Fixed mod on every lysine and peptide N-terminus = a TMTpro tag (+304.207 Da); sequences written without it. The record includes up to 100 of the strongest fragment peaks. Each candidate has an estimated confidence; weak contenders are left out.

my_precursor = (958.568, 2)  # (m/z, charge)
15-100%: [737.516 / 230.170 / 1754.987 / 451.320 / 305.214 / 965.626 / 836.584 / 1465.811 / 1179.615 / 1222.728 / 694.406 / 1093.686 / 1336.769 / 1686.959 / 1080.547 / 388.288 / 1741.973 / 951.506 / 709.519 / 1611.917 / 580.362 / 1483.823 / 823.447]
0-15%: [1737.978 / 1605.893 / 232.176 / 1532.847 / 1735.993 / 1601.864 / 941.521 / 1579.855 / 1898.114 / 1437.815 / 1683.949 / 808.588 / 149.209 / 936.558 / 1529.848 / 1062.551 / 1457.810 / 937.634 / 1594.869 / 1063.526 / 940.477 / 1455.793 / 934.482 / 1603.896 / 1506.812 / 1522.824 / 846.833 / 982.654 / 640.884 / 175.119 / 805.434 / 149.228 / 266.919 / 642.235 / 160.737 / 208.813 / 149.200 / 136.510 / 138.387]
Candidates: {"KVEQENEK": 0.99}
Modifications: only the fixed ones | Elemental formula: C65[13C]21H145N15[15N]6O26 | Cleavages seen: 7 of 7 | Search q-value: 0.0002 | Taxon: Mus musculus | Neutral mass: 1915.121 Da | Residues whose order the peaks leave open: none
Marked peaks: 305.214 [intact tag], 451.320 [y1+], 580.362 [y2+], 694.406 [y3+], 709.519 [a1+], 737.516 [b1+], 805.434 [y4-H2O+], 808.588 [a2+], 823.447 [y4+], 836.584 [b2+], 934.482 [y5-NH3+], 937.634 [a3+], 951.506 [y5+], 965.626 [b3+], 1063.526 [y6-NH3+], 1080.547 [y6+], 1093.686 [b4+], 1179.615 [y7+], 1222.728 [b5+], 1336.769 [b6+], 1437.815 [a7+], 1465.811 [b7+]

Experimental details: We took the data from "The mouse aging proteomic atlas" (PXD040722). The origin of the sample is Mus musculus. Cleavage enzyme: trypsin. Acquired on Orbitrap Fusion Lumos.